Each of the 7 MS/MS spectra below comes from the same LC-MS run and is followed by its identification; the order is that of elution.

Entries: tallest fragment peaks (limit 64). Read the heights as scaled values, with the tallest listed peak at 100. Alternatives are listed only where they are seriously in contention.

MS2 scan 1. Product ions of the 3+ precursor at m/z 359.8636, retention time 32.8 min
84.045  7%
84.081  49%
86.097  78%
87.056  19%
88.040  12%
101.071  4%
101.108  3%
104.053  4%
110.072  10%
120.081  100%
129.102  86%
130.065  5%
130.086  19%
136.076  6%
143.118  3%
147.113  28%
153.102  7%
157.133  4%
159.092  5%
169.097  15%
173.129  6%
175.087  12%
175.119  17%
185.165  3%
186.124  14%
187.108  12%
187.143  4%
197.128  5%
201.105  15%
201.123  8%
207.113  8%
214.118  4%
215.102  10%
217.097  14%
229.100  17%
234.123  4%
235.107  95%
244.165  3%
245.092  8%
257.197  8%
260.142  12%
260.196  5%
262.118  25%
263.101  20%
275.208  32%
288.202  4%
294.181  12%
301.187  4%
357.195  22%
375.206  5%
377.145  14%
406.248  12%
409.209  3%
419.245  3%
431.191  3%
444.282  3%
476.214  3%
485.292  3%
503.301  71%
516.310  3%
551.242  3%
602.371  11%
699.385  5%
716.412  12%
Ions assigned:
120.081 → immonium F
129.102 → y1-H2O
503.301 → y4
84.081 → immonium K-NH3
275.208 → y2
147.113 → y1
357.195 → int. PMK
87.056 → immonium N
130.086 → y1-NH3
377.145 → int. DFN
716.412 → y6
187.108 → a2
88.040 → immonium D
406.248 → y3
602.371 → y5
215.102 → b2
257.197 → y2-H2O
699.385 → y6-NH3
104.053 → immonium M
476.214 → b4
101.108 → immonium K
485.292 → y4-H2O
Peptide matches:
1) VDFNVPMKK (almost certain, 99%)
Mods: none
Residues whose order the peaks leave open: V1-D2

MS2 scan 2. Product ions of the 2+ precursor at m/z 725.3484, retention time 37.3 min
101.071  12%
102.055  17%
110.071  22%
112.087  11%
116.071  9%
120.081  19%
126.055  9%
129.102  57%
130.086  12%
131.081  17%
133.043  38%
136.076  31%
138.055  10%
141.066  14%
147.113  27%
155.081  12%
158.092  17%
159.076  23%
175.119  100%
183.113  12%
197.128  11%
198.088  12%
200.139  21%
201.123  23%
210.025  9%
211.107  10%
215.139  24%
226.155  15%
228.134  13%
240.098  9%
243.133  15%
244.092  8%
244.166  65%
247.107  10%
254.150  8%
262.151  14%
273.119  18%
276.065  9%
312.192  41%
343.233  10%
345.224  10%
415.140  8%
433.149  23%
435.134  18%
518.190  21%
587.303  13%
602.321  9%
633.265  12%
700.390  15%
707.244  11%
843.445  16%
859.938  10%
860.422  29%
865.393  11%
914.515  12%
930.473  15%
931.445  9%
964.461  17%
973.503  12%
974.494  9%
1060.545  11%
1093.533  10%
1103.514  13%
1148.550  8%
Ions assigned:
244.166 → y2
129.102 → y1-H2O
133.043 → immonium C(cam)
860.422 → y7
147.113 → y1
159.076 → b2
518.190 → int. C(cam)LED
131.081 → a2
102.055 → immonium E
700.390 → y6
226.155 → y2-H2O
141.066 → b2-H2O
587.303 → y5
973.503 → y8
130.086 → y1-NH3
198.088 → b3-H2O
1060.545 → y9
343.233 → y3
Peptide matches:
1) GTGSSSLC(cam)LEDVPK (almost certain, 99%)
Mods: carbamidomethylation on C8
Residues whose order the peaks leave open: G1-T2, G3-S5, E10-D11

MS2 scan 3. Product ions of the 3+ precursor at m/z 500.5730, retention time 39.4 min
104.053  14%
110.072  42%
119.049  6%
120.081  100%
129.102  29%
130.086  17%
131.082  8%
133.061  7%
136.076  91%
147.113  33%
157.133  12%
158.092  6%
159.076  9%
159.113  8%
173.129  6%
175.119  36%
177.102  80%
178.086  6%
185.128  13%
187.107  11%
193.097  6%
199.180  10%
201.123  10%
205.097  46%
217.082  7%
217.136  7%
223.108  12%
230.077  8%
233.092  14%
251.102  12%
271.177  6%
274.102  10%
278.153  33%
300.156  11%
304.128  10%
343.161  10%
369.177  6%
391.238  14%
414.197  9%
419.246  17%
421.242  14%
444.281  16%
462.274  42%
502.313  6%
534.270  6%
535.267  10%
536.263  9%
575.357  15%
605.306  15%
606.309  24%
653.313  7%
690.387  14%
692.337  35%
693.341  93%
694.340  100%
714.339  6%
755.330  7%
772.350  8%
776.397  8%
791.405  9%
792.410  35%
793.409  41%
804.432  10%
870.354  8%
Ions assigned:
136.076 → immonium Y
462.274 → y4
147.113 → y1
278.153 → y2
129.102 → y1-H2O
130.086 → y1-NH3
575.357 → y5
391.238 → y3
104.053 → immonium M
690.387 → y6
233.092 → b2-H2O
251.102 → b2
223.108 → a2
300.156 → int. DIA
304.128 → b3-H2O
343.161 → int. NDI
804.432 → y7
414.197 → int. ANDI
Peptide matches:
1) YSASSEANDIALMK (almost certain, 99%)
Mods: none
Residues whose order the peaks leave open: Y1-S2, A3-A7

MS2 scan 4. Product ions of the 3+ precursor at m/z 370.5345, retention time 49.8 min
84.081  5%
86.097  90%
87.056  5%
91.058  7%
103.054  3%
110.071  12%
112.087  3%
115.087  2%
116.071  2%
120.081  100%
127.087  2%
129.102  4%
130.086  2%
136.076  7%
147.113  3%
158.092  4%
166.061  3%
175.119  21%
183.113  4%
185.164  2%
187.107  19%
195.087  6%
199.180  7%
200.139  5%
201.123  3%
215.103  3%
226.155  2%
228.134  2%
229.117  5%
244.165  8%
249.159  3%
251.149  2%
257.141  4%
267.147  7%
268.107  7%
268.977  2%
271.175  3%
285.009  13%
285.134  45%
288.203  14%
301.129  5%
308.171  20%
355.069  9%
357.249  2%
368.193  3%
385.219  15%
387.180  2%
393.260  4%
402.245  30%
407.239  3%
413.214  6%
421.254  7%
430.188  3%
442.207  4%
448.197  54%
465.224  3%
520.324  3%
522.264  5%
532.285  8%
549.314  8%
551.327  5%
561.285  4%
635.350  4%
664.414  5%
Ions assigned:
120.081 → immonium F
86.097 → immonium L/I
448.197 → b3
285.134 → b2
402.245 → y3
175.119 → y1
385.219 → y3-NH3
288.203 → y2
110.071 → immonium H
532.285 → y4-NH3
549.314 → y4
136.076 → immonium Y
200.139 → int. NL-CO
87.056 → immonium N
301.129 → int. HY
158.092 → y1-NH3
257.141 → a2
561.285 → b4
430.188 → b3-H2O
271.175 → y2-NH3
112.087 → immonium R-NH3
228.134 → int. NL
Peptide matches:
1) FHYIFNLR (highly likely, 95%)
Mods: none
Residues whose order the peaks leave open: F1-H2

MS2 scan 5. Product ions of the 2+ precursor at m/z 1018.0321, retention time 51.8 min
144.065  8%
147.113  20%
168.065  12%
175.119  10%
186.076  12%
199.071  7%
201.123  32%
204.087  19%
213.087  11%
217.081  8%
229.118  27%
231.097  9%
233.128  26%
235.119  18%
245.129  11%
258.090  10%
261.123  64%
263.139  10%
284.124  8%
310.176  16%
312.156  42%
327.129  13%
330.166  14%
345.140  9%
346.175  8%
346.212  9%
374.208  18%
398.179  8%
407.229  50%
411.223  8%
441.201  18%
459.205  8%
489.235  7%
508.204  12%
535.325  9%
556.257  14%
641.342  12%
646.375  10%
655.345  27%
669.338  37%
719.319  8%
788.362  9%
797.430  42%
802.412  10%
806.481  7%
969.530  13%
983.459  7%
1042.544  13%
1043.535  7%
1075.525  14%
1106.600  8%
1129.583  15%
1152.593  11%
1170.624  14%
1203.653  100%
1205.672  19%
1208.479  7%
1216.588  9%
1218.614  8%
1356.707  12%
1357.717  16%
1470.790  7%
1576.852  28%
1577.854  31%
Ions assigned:
1203.653 → y10
407.229 → y3
312.156 → b3-H2O
669.338 → int. PHYTGL
201.123 → a2
1577.854 → y13 iso1
1576.852 → y13
229.118 → b2
147.113 → y1
374.208 → int. PYI
441.201 → b4-H2O
310.176 → y2
330.166 → b3
556.257 → b5
969.530 → y8
535.325 → y4
398.179 → int. PHY
719.319 → b6
459.205 → b4
1106.600 → y9
806.481 → y7
Peptide matches:
1) DLTEPYIPHYTGLKPYK (almost certain, 99%)
Mods: none
Residues whose order the peaks leave open: D1-L2, T11-L13

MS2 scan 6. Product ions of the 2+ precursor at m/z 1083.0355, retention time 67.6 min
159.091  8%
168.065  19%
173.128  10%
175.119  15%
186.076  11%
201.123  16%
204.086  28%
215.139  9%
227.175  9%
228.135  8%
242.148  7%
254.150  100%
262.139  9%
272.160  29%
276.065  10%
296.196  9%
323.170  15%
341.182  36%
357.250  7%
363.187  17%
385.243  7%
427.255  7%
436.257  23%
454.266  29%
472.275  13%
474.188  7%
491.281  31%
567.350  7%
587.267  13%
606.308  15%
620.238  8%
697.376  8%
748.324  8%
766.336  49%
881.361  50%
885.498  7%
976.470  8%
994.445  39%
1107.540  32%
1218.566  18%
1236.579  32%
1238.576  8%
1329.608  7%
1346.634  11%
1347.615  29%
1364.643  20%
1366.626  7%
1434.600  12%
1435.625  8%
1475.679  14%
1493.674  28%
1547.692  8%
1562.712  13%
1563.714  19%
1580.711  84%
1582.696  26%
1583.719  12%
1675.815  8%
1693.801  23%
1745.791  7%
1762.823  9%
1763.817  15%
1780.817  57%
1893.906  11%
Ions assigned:
254.150 → b3-H2O
1580.711 → y13
1780.817 → y15
881.361 → y7
766.336 → y6
994.445 → y8
1107.540 → y9
1236.579 → y10
491.281 → y4
272.160 → b3
454.266 → b5-H2O
1347.615 → y11-NH3
1493.674 → y12
1693.801 → y14
1364.643 → y11
1563.714 → y13-H2O iso1
1218.566 → y10-H2O
363.187 → y3
201.123 → int. LS
1763.817 → y15-NH3
606.308 → y5
1475.679 → y12-H2O
472.275 → b5
1562.712 → y13-H2O
1346.634 → y11-H2O
1893.906 → y16
276.065 → int. DC(cam)
173.128 → int. LS-CO
227.175 → int. LL
1762.823 → y15-H2O
262.139 → y2
215.139 → int. TL
748.324 → y6-H2O
567.350 → b6-H2O
357.250 → a4
385.243 → b4
Peptide matches:
1) GTLLSLSEQELLDC(cam)DKTDK (almost certain, 99%)
Mods: carbamidomethylation on C14
Residues whose order the peaks leave open: G1-L3, D18-K19

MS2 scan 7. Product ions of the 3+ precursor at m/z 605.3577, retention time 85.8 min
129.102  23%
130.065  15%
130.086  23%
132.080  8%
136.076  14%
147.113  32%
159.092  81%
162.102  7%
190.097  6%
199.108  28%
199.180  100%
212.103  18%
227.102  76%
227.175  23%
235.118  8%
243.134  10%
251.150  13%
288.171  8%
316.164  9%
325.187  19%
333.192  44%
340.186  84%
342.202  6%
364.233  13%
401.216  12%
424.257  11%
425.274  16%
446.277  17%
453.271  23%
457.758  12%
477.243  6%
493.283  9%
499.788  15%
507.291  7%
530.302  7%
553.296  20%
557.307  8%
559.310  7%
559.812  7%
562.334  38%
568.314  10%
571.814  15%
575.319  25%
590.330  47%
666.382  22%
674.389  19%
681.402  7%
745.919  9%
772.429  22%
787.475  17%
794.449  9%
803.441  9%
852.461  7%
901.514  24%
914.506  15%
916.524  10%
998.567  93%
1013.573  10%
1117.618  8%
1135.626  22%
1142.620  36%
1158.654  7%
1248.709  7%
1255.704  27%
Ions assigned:
199.180 → a2
998.567 → y8
340.186 → int. LPE
159.092 → immonium W
227.102 → int. PE
590.330 → int. PEIIH
333.192 → y2
562.334 → b10-NH3^2+
147.113 → y1
199.108 → int. PE-CO
575.319 → y4
901.514 → y7
130.086 → y1-NH3
227.175 → b2
453.271 → b4
129.102 → y1-H2O
1135.626 → y9
666.382 → int. PNLVEL
553.296 → int. PNLVE
674.389 → y5
325.187 → int. PNL
212.103 → int. PN
446.277 → y3
787.475 → y6
425.274 → a4
499.788 → y8^2+
251.150 → int. IH
364.233 → int. IIH
424.257 → int. PNLV
243.134 → int. EI
568.314 → y9^2+
745.919 → y12^2+
794.449 → y13^2+
316.164 → y2-NH3
1117.618 → y9-H2O
235.118 → int. HP
557.307 → y4-H2O
1248.709 → y10
559.812 → y9-H2O^2+ iso1
559.310 → y9-H2O^2+
681.402 → y11^2+
342.202 → int. LVE
Peptide matches:
1) ILPEIIHPNLVELWK (almost certain, 99%)
Mods: none
Residues whose order the peaks leave open: none

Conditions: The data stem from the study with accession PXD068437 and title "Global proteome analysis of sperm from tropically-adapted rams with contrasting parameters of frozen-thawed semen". The origin of the sample is Ovis aries. Label-free shotgun proteomics of sperm from tropically adapted hair rams classified as high or low semen freezability based on the loss of post-thaw motility. Each ram contributed two pooled sperm samples, from odd- and even-numbered collection days, each run in technical duplicate. The aim was to find proteins linked to sperm cryotolerance. Experimental condition: strain: hair sheep. Proteolytic enzyme: trypsin. Instrument for these spectra: Q Exactive Plus.